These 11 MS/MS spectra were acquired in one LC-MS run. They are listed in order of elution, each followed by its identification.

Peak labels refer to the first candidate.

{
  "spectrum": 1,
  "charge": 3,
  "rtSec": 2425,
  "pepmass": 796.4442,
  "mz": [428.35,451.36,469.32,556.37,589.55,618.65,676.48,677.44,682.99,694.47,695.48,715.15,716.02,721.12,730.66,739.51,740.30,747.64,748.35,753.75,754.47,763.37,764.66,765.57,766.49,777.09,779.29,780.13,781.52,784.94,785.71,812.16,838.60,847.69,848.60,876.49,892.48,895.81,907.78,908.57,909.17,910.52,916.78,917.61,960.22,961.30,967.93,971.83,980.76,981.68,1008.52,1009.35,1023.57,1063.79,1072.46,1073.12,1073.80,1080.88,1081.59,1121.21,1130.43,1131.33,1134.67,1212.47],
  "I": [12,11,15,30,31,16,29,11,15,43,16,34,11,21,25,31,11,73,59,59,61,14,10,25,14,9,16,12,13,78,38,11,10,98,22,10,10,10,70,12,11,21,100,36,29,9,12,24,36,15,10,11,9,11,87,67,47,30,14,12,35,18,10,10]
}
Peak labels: 428.35 [b4] | 451.36 [y4-H2O] | 469.32 [y4] | 556.37 [b5] | 618.65 [b11^2] | 676.48 [y6-H2O] | 677.44 [y6-H2O isotope] | 682.99 [b12^2] | 694.47 [y6] | 695.48 [y6 isotope] | 739.51 [y13^2] | 747.64 [b13^2] | 765.57 [y7] | 766.49 [y7 isotope] | 781.52 [b7] | 812.16 [b14^2] | 838.60 [b15-H2O^2] | 847.69 [b15^2] | 876.49 [y8-H2O] | 892.48 [b8-H2O] | 910.52 [b8] | 916.78 [y16^2] | 960.22 [b17^2] | 980.76 [y17^2] | 1008.52 [b18^2] | 1023.57 [y9] | 1063.79 [b19-H2O^2] | 1072.46 [b19^2] | 1080.88 [y19^2] | 1121.21 [b20^2 or y20-H2O^2] | 1130.43 [y20^2]
Potential peptides: {"KVAEKPKEPEVEEEAPKPKPK": "firm"}

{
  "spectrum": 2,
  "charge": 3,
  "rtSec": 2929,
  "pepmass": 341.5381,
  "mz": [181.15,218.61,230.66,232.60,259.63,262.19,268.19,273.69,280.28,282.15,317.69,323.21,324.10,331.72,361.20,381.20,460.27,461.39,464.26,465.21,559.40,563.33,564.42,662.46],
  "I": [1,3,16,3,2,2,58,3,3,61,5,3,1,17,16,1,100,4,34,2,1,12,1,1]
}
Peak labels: 230.66 [y4^2] | 232.60 [b4^2] | 262.19 [y2] | 280.28 [y5^2] | 282.15 [b5^2] | 331.72 [b6^2] | 361.20 [y3] | 460.27 [y4] | 461.39 [y4 isotope] | 464.26 [b4] | 465.21 [b4 isotope] | 559.40 [y5] | 563.33 [b5] | 564.42 [b5 isotope] | 662.46 [b6]
Potential peptides: {"IHNVVVVDK": "firm"}

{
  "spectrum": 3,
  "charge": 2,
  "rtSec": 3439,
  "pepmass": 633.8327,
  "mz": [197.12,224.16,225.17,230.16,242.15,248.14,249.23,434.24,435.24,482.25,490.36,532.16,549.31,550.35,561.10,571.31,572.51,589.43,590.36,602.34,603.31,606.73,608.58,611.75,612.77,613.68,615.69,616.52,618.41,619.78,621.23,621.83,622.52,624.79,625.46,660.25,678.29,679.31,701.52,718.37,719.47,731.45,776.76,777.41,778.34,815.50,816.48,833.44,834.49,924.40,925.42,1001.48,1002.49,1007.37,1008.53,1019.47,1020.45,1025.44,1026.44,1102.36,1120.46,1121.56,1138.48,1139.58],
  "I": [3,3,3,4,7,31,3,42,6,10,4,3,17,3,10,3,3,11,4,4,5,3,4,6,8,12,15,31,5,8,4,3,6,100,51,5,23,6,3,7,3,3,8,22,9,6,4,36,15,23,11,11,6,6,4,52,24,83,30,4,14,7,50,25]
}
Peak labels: 224.16 [b2-H2O] | 225.17 [b2-NH3] | 230.16 [y2-H2O] | 242.15 [b2] | 248.14 [y2] | 434.24 [y4] | 435.24 [y4 isotope] | 490.36 [b4] | 532.16 [y5-NH3] | 549.31 [y5] | 550.35 [y5 isotope] | 571.31 [b5-H2O] | 589.43 [b5] | 590.36 [b5 isotope] | 624.79 [precursor-H2O^2] | 660.25 [y6-H2O] | 678.29 [y6] | 679.31 [y6 isotope] | 701.52 [b6-NH3] | 718.37 [b6] | 719.47 [b6 isotope] | 777.41 [y7] | 778.34 [y7 isotope] | 815.50 [b7-H2O] | 833.44 [b7] | 834.49 [b7 isotope] | 924.40 [y8] | 925.42 [y8 isotope] | 1001.48 [b9-H2O] | 1007.37 [y9-H2O] | 1019.47 [b9] | 1020.45 [b9 isotope] | 1025.44 [y9] | 1026.44 [y9 isotope] | 1120.46 [b10] | 1138.48 [y10] | 1139.58 [y10 isotope]
Potential peptides: {"KLTFVEDGETK": "firm"}

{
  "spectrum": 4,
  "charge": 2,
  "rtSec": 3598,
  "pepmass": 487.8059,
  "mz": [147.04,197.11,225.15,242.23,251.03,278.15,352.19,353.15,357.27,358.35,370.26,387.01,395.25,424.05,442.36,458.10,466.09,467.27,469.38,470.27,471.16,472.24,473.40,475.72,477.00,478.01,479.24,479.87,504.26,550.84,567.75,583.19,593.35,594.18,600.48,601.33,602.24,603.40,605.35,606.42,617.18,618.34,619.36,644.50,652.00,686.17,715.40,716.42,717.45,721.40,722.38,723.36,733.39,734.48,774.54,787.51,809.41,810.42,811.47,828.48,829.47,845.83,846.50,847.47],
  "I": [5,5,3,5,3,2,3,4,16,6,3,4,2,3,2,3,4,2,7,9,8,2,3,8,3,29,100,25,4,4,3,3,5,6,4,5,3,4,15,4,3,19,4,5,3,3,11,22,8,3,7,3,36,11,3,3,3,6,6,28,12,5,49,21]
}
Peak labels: 147.04 [y1] | 225.15 [b2-NH3] | 352.19 [b3-H2O] | 353.15 [b3-NH3] | 357.27 [y3] | 370.26 [b3] | 479.24 [precursor-H2O^2] | 504.26 [y4] | 601.33 [b5-NH3] | 605.35 [y5] | 606.42 [y5 isotope] | 618.34 [b5] | 619.36 [b5 isotope] | 715.40 [b6] | 716.42 [y6-NH3] | 717.45 [y6-NH3 isotope] | 733.39 [y6] | 734.48 [y6 isotope] | 810.42 [b7-H2O] | 828.48 [b7] | 846.50 [y7] | 847.47 [y7 isotope]
Potential peptides: {"KIQTFPIK": "firm"}

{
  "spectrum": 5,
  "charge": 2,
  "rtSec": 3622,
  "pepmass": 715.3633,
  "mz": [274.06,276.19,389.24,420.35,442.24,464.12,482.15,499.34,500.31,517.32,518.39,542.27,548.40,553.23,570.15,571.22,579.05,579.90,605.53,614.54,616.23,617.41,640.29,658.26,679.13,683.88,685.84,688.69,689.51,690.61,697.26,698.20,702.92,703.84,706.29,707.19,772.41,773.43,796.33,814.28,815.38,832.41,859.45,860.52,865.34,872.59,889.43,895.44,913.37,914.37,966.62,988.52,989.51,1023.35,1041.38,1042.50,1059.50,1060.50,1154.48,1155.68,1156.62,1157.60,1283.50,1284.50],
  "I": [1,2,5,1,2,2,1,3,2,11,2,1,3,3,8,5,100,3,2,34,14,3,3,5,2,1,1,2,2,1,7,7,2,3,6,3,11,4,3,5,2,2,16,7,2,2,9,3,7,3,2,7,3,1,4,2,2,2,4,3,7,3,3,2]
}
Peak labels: 389.24 [y3] | 499.34 [y4-H2O] | 517.32 [y4] | 518.39 [y4 isotope] | 553.23 [b6-H2O] | 570.15 [y11-H2O^2 or y11-NH3^2] | 571.22 [b6] | 579.05 [y11^2] | 614.54 [y12^2] | 616.23 [y5] | 617.41 [y5 isotope] | 640.29 [b7-H2O] | 658.26 [b7] | 697.26 [b8-H2O] | 706.29 [precursor-H2O^2] | 772.41 [y7] | 773.43 [y7 isotope] | 796.33 [b9-H2O] | 814.28 [b9] | 815.38 [b9 isotope] | 859.45 [y8] | 860.52 [y8 isotope] | 895.44 [b10-H2O] | 913.37 [b10] | 914.37 [b10 isotope] | 988.52 [y9] | 989.51 [y9 isotope] | 1041.38 [b11] | 1059.50 [y10] | 1060.50 [y10 isotope] | 1154.48 [b12] | 1155.68 [b12 isotope] | 1156.62 [y11] | 1157.60 [y11 isotope] | 1283.50 [b13] | 1284.50 [b13 isotope]
Potential peptides: {"SDAPAESGVVQIEK": "firm"}

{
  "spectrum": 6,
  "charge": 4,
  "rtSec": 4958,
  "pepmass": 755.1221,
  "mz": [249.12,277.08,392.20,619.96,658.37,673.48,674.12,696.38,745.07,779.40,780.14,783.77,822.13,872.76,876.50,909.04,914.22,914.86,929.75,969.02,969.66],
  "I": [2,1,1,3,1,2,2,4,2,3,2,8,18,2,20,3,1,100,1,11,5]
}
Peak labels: 619.96 [y17^3] | 696.38 [y19^3] | 783.77 [y21^3] | 822.13 [y22^3 or b21^3] | 876.50 [y23^3] | 914.86 [y24^3] | 969.02 [y25^3]
Potential peptides: {"IYDYDVYNDLGEPDKGQSYARPILGR": "good"}

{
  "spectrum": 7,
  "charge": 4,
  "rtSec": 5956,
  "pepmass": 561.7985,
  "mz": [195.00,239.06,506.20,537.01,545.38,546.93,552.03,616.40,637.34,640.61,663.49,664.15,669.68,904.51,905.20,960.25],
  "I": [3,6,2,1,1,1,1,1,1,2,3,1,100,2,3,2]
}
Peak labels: 239.06 [b2] | 545.38 [y4] | 616.40 [y5] | 663.49 [y17-H2O^3] | 669.68 [y17^3]
Potential peptides: {"THPTYEEMVKEAIVALKER": "good"}

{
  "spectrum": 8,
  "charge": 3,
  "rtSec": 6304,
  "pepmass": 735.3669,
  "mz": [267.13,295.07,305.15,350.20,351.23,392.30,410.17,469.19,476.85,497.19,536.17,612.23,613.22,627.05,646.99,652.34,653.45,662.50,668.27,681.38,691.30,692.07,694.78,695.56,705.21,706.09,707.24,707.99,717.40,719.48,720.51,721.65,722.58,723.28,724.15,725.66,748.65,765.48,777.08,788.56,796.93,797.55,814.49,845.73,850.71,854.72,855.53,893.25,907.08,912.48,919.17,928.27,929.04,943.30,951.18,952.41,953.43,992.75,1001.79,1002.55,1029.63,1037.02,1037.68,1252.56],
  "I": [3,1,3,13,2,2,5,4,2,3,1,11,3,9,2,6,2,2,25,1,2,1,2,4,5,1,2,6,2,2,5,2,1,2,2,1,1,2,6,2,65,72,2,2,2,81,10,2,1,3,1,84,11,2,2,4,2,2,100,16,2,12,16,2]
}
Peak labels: 305.15 [y3] | 350.20 [b3] | 351.23 [b3 isotope] | 469.19 [a4] | 497.19 [b4] | 612.23 [b5] | 613.22 [b5 isotope] | 627.05 [y11^2] | 646.99 [b11^2] | 652.34 [y6] | 653.45 [y6 isotope] | 668.27 [y17^3] | 720.51 [b12^2] | 765.48 [y7] | 777.08 [b13^2] | 796.93 [y14^2] | 854.72 [y15^2] | 912.48 [y8] | 928.27 [y16^2] | 952.41 [b8] | 953.43 [b8 isotope] | 1001.79 [y17^2] | 1037.02 [y18^2]
Potential peptides: {"MAFFDPSRPQDFIFISGTK": "firm"}

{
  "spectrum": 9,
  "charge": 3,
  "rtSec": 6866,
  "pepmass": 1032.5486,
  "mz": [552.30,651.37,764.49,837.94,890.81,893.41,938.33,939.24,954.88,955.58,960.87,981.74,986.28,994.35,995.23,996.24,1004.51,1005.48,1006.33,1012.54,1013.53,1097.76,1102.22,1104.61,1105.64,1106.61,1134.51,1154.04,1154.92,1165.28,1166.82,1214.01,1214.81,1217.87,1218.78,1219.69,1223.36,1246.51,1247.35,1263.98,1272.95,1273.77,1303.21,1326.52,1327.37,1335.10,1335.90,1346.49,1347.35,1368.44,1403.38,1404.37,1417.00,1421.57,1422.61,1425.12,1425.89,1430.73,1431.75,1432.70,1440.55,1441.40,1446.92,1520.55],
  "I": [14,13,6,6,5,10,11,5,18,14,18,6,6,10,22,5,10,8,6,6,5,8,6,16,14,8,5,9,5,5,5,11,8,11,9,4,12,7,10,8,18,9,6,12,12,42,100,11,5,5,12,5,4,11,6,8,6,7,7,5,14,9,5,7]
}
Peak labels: 552.30 [y5] | 651.37 [y6] | 764.49 [y7] | 837.94 [b16^2] | 893.41 [y8] | 960.87 [y27^3] | 981.74 [b19^2] | 1004.51 [y9-NH3] | 1005.48 [y9-NH3 isotope] | 1102.22 [b21^2] | 1134.51 [y10] | 1166.82 [b22^2] | 1223.36 [b23^2] | 1272.95 [b24^2] | 1335.10 [y25^2] | 1346.49 [b25^2] | 1403.38 [b26^2] | 1421.57 [y13] | 1422.61 [y13 isotope] | 1440.55 [y27^2] | 1446.92 [b27^2]
Potential peptides: {"SEPIPATNNEPVKVVVGETLQEIVFNSGK": "good"}

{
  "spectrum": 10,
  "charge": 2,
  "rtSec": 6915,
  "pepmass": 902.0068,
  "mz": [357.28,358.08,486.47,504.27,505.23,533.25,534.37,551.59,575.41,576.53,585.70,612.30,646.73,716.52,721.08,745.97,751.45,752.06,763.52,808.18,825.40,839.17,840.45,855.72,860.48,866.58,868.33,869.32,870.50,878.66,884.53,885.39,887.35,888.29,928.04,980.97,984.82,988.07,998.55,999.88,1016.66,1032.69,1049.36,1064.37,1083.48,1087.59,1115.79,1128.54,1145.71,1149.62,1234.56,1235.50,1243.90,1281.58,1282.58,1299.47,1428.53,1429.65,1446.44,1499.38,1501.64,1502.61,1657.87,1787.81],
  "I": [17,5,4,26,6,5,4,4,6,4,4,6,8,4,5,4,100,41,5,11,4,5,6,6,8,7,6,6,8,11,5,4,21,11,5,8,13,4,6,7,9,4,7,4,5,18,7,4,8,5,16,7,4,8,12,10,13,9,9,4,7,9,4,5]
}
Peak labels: 357.28 [y3] | 358.08 [y3 isotope] | 504.27 [y4] | 505.23 [y4 isotope] | 575.41 [y5] | 716.52 [b7] | 751.45 [y15^2] | 808.18 [y16^2] | 860.48 [y8] | 868.33 [b9-H2O] | 998.55 [y10-H2O] | 1016.66 [y10] | 1087.59 [y11] | 1234.56 [y12] | 1235.50 [y12 isotope] | 1281.58 [b14-H2O] | 1299.47 [b14] | 1501.64 [y15]
Potential peptides: {"TSIPGIFAVGDVAAFPLK": "firm"}

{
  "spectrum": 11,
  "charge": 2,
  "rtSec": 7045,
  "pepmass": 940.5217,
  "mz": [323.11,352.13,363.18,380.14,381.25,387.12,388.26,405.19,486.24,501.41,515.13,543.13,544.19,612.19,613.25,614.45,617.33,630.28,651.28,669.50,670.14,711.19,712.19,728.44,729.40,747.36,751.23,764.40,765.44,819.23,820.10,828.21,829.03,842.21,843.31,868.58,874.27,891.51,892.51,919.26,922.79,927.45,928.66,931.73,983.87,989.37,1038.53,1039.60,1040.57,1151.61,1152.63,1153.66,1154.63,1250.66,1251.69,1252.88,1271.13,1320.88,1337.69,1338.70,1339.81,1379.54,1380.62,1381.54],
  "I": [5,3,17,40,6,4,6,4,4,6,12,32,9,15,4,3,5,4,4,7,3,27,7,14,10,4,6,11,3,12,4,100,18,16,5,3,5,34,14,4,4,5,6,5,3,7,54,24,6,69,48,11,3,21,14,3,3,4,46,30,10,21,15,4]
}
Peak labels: 323.11 [b3] | 352.13 [a4] | 363.18 [b4-NH3] | 380.14 [b4] | 381.25 [b4 isotope] | 388.26 [y3] | 501.41 [y4] | 515.13 [a5] | 543.13 [b5] | 544.19 [b5 isotope] | 612.19 [b6-H2O] | 630.28 [b6] | 669.50 [y11^2] | 711.19 [b7-H2O] | 728.44 [y6] | 828.21 [y14^2] | 842.21 [b8] | 843.31 [b8 isotope] | 891.51 [y7] | 892.51 [y7 isotope] | 989.37 [b9] | 1038.53 [y8] | 1039.60 [y8 isotope] | 1151.61 [y9] | 1152.63 [y9 isotope] | 1250.66 [y10] | 1251.69 [y10 isotope] | 1337.69 [y11] | 1338.70 [y11 isotope] | 1379.54 [b12] | 1380.62 [b12 isotope]
Potential peptides: {"[-17.0265]-QNPGYSVLFYNIILKK": "firm"}

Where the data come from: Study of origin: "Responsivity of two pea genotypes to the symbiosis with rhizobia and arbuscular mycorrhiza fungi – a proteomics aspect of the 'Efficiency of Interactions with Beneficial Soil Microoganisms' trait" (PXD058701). Derived from Lathyrus oleraceus. The study compares root proteome responses of a highly symbiotically responsive pea genotype (k-8274) and a low-responsive genotype (k-3358) grown in non-sterile soil. Plants were left uninoculated, given mineral nitrogen, inoculated with rhizobia, or co-inoculated with rhizobia and arbuscular mycorrhizal fungi, and roots were harvested after four weeks. This deposit holds only a subset of runs (control and rhizobia plus AMF). Recorded for this sample: strain: k-3358 (low responsive); material: root; treatment: non-inoculated control; time: 4 weeks growth; medium: non-sterile soil. Digestion was done with trypsin. The mass spectrometer used was LTQ Orbitrap, with CID as the fragmentation method. Fragment masses are of low resolution, good to about 0.5 m/z.